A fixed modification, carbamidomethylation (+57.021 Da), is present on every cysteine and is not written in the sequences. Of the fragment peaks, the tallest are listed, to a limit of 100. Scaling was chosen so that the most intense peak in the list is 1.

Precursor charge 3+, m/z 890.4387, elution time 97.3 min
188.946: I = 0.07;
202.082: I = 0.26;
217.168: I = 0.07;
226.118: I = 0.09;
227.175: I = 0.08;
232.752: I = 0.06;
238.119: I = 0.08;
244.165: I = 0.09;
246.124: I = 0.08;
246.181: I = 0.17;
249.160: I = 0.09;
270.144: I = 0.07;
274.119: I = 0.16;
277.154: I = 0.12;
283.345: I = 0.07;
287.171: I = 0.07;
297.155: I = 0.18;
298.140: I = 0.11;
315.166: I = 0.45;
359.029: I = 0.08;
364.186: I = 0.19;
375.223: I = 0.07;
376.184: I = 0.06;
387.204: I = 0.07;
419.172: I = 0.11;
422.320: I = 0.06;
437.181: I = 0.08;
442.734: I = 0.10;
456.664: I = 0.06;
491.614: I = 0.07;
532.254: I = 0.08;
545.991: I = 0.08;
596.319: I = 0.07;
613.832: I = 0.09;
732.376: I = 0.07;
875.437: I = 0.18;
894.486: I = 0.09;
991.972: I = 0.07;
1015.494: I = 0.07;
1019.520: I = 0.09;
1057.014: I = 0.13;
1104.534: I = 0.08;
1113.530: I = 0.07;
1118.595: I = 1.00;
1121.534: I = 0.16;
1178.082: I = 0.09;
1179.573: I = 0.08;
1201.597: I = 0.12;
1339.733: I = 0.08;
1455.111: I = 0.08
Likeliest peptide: NSLLEDDNTFHLVRPADEIDEVK
P(correct): 90%
Error: -1.4 ppm
Bond coverage: 8 of 22
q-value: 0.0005
Source protein: Plexin b2a, tandem duplicate 1 (LOC127358667, A0A8C4EG40)
Location: 1607-1629
Observed mass: 2668.294 Da
Peak annotations: b(3) = 315.166; b(2) = 202.082; b(3)-H2O = 297.155; y(2) = 246.181; y(19)++ = 1121.534; y(18)++ = 1057.014; b(3)-NH3 = 298.140; y(20)++ = 1178.082; y(3) = 375.223; y(9) = 1015.494; a(3) = 287.171; y(6) = 732.376

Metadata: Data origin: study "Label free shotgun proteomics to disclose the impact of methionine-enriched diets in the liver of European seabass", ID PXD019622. The sample under study is from Dicentrarchus labrax. Recorded for this sample: material: liver; time: 85 days of feeding. The protease here was trypsin. The mass spectrometer was Q Exactive.